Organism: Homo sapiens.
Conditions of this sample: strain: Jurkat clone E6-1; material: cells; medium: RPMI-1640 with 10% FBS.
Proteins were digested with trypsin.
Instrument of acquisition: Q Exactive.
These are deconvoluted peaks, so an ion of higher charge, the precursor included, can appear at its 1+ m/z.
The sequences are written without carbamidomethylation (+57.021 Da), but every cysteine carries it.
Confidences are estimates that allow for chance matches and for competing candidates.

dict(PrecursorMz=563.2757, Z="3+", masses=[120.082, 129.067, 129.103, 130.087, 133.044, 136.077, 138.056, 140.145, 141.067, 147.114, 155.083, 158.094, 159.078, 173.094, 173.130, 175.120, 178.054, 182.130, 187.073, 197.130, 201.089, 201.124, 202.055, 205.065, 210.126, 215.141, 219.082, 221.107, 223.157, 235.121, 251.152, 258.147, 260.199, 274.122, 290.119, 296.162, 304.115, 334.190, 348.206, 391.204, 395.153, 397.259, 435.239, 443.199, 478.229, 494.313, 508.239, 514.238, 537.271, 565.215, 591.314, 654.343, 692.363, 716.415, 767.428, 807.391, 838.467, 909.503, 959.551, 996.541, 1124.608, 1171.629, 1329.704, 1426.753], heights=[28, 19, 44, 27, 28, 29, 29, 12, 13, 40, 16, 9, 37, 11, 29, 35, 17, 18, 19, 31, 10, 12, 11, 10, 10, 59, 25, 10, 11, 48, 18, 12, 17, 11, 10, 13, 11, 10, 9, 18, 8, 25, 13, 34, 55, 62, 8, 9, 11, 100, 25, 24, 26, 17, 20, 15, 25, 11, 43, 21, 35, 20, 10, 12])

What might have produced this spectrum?
EIAM(ox)ACSAALCPHLK, probability 0.90

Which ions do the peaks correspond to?
494.313 → y4+
215.141 → a2+
129.103 → y1-H2O+
147.114 → y1+
443.199 → b4-H2O+
133.044 → imm. C(cam)
130.087 → y1-NH3+
397.259 → y3+
838.467 → y7+
654.343 → y5+
996.541 → y9+
767.428 → y6+
260.199 → y2+
296.162 → b3-H2O+
909.503 → y8+
290.119 → int(AM(ox)A)
514.238 → b5-H2O+
348.206 → int(PHL)
508.239 → int(LCPH)
395.153 → int(CPH)

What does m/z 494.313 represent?
m/z 494.313 is due to y4+, that is, the last 4 residues (PHLK), charge 1+.

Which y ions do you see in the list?
y1, y2, y3, y4, y5, y6, y7, y8 and y9.

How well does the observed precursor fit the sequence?
Using the theoretical m/z of 563.2703, one obtains an error of +9.5 ppm.